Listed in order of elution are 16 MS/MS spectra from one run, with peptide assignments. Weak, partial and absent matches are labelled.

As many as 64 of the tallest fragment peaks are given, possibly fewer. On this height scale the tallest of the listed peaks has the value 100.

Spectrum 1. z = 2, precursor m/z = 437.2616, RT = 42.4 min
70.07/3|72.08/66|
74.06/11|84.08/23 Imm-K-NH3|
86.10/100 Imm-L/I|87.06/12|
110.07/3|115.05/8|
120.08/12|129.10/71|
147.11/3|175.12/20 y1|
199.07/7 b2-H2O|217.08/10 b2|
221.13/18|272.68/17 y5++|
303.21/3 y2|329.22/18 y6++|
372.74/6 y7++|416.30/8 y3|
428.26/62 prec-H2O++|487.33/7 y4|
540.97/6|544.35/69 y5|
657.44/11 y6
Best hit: ESIGAIKR 50%; alternatively ESLGAIKR 50%
I/L variants: identical fragment masses.

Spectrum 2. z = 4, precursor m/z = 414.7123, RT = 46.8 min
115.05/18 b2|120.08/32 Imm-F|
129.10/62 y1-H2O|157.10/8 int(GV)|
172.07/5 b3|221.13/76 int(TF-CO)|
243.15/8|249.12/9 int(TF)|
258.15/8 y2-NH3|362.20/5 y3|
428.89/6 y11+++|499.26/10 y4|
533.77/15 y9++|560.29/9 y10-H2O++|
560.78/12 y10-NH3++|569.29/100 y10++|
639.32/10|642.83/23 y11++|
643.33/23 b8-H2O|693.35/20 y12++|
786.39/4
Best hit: GGGVTFAARPQDHSQK 99%
Chemical formula: C70H110N24O23
Monoisotopic mass: 1654.8176 Da
Precursor mass error: +1.5 ppm
Intensity explained: 95%

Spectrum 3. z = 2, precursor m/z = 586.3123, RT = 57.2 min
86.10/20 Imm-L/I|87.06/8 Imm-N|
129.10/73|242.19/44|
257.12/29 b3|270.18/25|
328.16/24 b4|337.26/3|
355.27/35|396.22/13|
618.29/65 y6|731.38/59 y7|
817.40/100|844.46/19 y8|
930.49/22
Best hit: AANALIANNSGR 90%
Chemical formula: C47H82N18O17
Monoisotopic mass: 1170.6105 Da
Precursor mass error: -0.4 ppm
Intensity explained: 41%

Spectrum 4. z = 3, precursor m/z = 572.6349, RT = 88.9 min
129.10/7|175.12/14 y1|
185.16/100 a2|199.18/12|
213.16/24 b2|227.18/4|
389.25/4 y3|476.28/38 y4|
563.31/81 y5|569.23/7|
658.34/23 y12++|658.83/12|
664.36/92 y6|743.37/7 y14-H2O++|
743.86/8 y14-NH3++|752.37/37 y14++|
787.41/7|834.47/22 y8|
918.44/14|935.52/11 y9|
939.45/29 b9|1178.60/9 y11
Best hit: LVSTHNETGLTSSLTR 99%
Chemical formula: C71H122N22O27
Monoisotopic mass: 1714.8850 Da
Precursor mass error: -1.2 ppm
Intensity explained: 89%

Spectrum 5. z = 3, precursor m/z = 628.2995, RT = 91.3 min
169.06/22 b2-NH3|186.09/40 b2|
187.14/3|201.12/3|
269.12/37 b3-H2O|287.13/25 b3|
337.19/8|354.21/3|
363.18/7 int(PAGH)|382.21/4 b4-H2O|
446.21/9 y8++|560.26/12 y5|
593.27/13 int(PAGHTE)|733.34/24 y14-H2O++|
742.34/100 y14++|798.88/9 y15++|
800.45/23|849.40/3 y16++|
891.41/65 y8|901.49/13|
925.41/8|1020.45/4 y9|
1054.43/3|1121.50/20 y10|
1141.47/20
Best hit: GQTLPAGHTEPSFGPC(+57.02)AR 90%
Chemical formula: C80H123N25O26S
Monoisotopic mass: 1881.8792 Da
Precursor mass error: -1.3 ppm
Intensity explained: 82%

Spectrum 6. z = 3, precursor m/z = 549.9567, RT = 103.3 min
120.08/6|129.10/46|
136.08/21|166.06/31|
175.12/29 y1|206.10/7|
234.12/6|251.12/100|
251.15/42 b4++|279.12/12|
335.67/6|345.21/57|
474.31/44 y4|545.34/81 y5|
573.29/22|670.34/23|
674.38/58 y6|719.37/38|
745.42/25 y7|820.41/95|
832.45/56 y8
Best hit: LKQMSPMSAEATVVR 99%
Chemical formula: C69H122N20O22S2
Monoisotopic mass: 1646.8484 Da
Precursor mass error: -0.1 ppm
Intensity explained: 42%

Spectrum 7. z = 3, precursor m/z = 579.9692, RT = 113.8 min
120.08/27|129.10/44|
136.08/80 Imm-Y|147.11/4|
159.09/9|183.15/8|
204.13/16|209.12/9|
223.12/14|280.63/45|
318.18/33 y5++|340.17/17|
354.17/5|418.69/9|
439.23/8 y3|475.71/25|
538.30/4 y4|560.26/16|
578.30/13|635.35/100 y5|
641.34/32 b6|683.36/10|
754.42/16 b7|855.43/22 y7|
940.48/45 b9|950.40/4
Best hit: RAQVEGLEGYPVYTR 45%; alternatively RAQIDGLEGYPVYTR 45%
Different peptides fit this precursor.

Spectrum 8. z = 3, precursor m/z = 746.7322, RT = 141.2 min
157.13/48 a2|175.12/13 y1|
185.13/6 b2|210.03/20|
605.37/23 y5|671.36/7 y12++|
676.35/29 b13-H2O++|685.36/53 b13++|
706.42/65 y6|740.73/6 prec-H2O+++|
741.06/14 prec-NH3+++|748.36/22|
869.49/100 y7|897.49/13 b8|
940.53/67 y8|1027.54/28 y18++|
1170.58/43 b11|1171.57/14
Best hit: AINELRAETGDKAYTFIAVR 90%
Chemical formula: C99H160N28O31
Monoisotopic mass: 2237.1804 Da
Precursor mass error: -2.5 ppm
Intensity explained: 90%

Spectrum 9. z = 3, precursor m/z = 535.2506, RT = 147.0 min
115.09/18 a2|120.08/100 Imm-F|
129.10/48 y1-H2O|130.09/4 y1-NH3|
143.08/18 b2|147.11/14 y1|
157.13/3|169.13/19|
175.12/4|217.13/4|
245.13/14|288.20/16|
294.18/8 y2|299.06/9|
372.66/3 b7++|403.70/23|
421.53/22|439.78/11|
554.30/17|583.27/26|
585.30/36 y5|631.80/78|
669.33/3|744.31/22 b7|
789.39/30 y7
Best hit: AAEKDNDAGFGSFFK 90%
Chemical formula: C72H102N18O24
Monoisotopic mass: 1602.7314 Da
Precursor mass error: -0.9 ppm
Intensity explained: 55%

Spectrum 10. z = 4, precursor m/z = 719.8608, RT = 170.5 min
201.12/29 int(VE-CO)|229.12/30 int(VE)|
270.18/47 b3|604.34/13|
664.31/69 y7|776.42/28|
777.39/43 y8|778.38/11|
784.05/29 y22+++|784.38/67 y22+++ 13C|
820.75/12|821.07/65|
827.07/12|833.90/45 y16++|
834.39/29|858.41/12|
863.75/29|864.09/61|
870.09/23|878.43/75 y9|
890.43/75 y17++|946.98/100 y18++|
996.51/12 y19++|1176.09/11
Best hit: GLVEQGDWVILTKGDSYHTIGGTNGMK 90%
Chemical formula: C126H198N34O41S
Monoisotopic mass: 2875.4174 Da
Precursor mass error: -1.2 ppm
Intensity explained: 67%

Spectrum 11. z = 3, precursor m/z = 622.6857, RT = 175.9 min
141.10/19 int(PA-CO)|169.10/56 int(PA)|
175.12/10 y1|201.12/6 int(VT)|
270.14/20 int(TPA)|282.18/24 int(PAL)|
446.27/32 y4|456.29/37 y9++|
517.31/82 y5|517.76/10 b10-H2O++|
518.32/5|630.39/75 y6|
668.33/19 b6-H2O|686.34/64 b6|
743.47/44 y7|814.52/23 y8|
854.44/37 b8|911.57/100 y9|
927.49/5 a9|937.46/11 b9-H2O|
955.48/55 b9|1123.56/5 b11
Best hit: ERAEVTPATPALLAALSR 99%
Chemical formula: C81H140N24O26
Monoisotopic mass: 1865.0371 Da
Precursor mass error: -1.0 ppm
Intensity explained: 99%

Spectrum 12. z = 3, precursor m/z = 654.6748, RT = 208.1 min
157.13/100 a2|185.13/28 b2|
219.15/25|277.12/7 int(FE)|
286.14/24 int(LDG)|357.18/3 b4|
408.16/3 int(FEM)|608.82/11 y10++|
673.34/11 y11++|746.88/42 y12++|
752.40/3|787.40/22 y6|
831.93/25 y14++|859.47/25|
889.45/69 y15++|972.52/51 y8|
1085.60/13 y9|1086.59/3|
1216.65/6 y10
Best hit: ALDGLFEMIGKQEQNIR 99%
Chemical formula: C85H140N24O27S
Monoisotopic mass: 1961.0040 Da
Precursor mass error: -0.8 ppm
Intensity explained: 88%

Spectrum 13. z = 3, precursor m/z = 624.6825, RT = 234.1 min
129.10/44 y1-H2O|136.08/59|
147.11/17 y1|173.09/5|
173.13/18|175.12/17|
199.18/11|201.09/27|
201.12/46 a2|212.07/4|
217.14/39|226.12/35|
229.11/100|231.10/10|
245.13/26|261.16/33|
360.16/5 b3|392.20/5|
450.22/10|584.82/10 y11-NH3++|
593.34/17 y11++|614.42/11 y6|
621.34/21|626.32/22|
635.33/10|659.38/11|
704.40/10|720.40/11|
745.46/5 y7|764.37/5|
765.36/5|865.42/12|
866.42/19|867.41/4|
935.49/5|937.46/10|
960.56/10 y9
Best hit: VEMLLTPQNTMVALLAK 90%
Chemical formula: C83H146N20O24S2
Monoisotopic mass: 1871.0260 Da
Precursor mass error: -0.2 ppm
Intensity explained: 23%

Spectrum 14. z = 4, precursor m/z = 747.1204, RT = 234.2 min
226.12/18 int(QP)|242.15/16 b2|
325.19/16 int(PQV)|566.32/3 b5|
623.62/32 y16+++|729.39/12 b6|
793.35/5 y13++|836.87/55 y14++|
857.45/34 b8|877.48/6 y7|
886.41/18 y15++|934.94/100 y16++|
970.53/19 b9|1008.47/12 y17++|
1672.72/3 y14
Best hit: IQPQVYAGLFPVSSDDFEDFRDALQK 90%
Chemical formula: C136H201N33O43
Monoisotopic mass: 2984.4556 Da
Precursor mass error: -1.0 ppm
Intensity explained: 100%

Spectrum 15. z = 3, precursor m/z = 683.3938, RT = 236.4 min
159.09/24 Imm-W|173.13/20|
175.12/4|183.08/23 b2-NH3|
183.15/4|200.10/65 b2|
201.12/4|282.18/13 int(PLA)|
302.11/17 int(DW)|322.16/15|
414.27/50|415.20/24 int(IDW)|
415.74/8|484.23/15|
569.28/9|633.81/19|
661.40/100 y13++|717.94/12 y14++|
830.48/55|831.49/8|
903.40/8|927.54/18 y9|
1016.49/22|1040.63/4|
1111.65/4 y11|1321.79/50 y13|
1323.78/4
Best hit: AQIDWIPLALGALRPTQGK 65%; alternatively AQIDWIPLALGAIRPTQGK 25%
I/L variants: identical fragment masses.

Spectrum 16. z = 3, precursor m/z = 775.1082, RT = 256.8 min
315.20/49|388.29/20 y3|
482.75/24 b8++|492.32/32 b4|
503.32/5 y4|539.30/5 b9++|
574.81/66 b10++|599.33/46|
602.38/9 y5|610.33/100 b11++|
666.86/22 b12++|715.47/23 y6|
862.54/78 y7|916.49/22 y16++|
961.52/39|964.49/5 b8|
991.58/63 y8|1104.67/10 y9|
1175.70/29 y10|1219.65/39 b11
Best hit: KLLHPMDEIAAIEFLVDKLK 99%
Chemical formula: C108H179N25O29S
Monoisotopic mass: 2322.3021 Da
Precursor mass error: +0.3 ppm
Intensity explained: 80%

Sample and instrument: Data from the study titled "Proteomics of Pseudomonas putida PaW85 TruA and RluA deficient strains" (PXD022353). The material is from Pseudomonas putida KT2440. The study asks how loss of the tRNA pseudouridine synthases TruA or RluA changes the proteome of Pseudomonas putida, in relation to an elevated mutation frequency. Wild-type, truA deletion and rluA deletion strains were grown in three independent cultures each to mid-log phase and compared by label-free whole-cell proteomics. Conditions of this sample: strain: PaW85 (KT2440 isogenic); material: whole cells; genotype: truA deletion; medium: M9 glucose + casamino acids; time: mid-log phase. The digestion used trypsin. The peptides were measured on LTQ Orbitrap XL.